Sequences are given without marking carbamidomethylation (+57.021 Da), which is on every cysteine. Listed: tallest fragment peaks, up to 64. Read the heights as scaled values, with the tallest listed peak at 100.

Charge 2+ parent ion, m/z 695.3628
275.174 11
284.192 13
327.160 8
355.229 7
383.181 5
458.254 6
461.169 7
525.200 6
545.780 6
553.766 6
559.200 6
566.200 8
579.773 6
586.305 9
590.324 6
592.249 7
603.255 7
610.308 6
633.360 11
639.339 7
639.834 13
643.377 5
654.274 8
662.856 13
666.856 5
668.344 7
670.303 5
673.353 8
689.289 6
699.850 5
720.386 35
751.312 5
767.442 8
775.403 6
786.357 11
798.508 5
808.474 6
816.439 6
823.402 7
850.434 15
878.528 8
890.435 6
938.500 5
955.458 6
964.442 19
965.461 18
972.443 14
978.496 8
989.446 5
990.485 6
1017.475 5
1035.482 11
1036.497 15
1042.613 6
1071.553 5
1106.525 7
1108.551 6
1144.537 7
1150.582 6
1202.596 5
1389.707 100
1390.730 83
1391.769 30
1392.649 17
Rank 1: no reliable match
Observed mass: 1388.711 Da

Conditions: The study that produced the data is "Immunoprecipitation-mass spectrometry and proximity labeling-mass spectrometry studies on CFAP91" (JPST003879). The sample originates from Mus musculus. The sample: method: nanoLC-MS/MS, timsTOF Pro. Digestion: trypsin.